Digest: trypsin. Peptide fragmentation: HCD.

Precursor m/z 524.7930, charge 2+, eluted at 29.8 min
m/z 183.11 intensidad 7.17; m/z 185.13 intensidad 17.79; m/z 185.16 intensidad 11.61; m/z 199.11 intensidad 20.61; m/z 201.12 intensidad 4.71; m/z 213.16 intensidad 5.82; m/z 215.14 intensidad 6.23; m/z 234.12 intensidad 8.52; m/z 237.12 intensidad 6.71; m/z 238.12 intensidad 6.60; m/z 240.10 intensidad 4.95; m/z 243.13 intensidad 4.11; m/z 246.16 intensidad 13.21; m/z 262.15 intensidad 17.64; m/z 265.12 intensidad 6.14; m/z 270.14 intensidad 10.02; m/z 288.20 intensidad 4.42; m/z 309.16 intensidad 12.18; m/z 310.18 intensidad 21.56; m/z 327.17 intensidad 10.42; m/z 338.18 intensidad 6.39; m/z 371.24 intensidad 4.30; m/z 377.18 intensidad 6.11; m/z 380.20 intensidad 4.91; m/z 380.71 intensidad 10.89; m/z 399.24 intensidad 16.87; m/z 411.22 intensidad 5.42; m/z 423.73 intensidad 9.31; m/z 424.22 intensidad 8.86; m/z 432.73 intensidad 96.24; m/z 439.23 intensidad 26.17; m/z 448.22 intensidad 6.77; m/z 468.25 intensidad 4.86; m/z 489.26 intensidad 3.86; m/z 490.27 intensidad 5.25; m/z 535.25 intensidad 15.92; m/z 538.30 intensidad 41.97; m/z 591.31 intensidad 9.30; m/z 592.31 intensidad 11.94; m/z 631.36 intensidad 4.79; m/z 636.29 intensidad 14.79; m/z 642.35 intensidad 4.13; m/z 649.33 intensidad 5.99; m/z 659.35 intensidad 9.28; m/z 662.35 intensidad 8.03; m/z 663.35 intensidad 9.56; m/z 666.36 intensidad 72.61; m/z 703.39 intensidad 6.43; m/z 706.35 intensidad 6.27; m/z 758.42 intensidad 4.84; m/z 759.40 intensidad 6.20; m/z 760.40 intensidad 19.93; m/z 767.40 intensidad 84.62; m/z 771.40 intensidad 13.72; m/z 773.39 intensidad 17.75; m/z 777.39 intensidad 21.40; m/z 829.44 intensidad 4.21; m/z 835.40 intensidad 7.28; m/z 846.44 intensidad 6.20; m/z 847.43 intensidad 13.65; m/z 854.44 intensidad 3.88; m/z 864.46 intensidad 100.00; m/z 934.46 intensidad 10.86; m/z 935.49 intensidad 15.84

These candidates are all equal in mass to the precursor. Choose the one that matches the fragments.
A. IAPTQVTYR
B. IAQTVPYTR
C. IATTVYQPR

A (IAPTQVTYR). b and y ions that find a matching peak: 10 for A, 6 for B and 6 for C.

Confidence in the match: 0.99
Peak identities:
ion	m/z
int. VT-H2O	183.11
b2	185.13
int. PT	199.11
int. VT	201.12
int. TY-CO	237.12
int. TY	265.12
int. APT	270.14
int. PTQ-H2O	309.16
int. PTQ	327.17
y2	338.18
y7-H2O²⁺	423.73
y7-NH3²⁺	424.22
y7²⁺	432.73
y3	439.23
y8²⁺	468.25
y4	538.30
y5-NH3	649.33
y5	666.36
y6	767.40
y7-H2O	846.44
y7-NH3	847.43
y7	864.46
y8	935.49